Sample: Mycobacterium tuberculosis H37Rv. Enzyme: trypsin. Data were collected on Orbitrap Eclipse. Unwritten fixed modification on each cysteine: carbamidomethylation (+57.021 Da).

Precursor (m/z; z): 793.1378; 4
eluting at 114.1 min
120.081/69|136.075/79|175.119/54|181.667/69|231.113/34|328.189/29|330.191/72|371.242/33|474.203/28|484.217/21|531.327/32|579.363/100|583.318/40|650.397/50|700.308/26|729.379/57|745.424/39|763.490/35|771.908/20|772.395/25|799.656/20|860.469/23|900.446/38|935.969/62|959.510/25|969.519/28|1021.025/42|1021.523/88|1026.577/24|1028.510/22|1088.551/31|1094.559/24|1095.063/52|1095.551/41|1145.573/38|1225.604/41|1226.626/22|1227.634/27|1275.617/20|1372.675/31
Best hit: QFDGVGNYTFGLAEQAVFHEVDVDKIDR 90%
PTMs: none
Chemical formula: C142H209N37O46
Calculated monoisotopic mass: 3168.5152 Da
Precursor error: +2.2 ppm
Bonds covered: 13 of 27
Protein match: Large ribosomal subunit protein uL5 (rplE, P9WH83)
Protein positions: 128-155
Protein's organism: Mycobacterium tuberculosis
Fragment annotation: 175.12 y1; 531.33 y4; 745.42 y6; 959.51 y8; 1088.55 y9; 1225.60 y10; 1372.68 y11; 771.91 y13++; 900.45 y15++; 935.97 y16++; 1021.03 y18++; 1094.56 y19++; 1226.63 y21++; 700.31 b7-H2O; 120.08 imm(F); 136.08 imm(Y); 1021.52 y18++ M+1; 1095.06 y19++ M+1
Further peaks fit a co-eluting peptide: DVLLDVADRYDLQVLAPPIPR/3 at m/z 793.44, with 328.19 b3; 579.36 y5; 650.40 y6; 1275.62 b11